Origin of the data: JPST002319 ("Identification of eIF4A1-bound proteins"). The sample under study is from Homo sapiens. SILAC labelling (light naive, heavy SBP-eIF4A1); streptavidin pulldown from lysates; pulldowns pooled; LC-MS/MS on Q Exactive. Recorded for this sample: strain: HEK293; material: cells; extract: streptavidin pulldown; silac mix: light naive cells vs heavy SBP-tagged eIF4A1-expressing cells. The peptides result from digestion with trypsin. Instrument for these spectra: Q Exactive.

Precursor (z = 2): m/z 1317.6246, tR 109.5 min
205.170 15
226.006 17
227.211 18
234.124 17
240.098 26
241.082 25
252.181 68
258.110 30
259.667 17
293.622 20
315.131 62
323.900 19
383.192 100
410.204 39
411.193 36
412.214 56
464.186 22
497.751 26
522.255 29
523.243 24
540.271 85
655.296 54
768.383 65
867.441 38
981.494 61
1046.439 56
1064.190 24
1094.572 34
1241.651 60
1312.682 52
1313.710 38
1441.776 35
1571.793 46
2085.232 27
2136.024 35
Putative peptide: QEGIATSDNFMQAFLNVLDQC(cam)PK(+8) (prob. 99%)
Calculated monoisotopic mass: 2633.2345 Da
Matched intensity: 69%
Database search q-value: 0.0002
Protein match: Eukaryotic translation initiation factor 4 gamma 2 (EIF4G2, P78344)
Residues the ladder does not order: Q1-E2, I4-A5, T6-F10, M11-Q12, P22-K23
Peak annotations: 240.098 [b2-H2O], 241.082 [b2-NH3], 252.181 [y2], 258.110 [b2], 315.131 [b3], 410.204 [b4-H2O], 411.193 [b4-NH3], 412.214 [y3], 523.243 [y4-NH3], 540.271 [y4], 655.296 [y5], 768.383 [y6], 867.441 [y7], 981.494 [y8], 1046.439 [b10-NH3], 1094.572 [y9], 1241.651 [y10], 1312.682 [y11], 1571.793 [y13], 2136.024 [y18]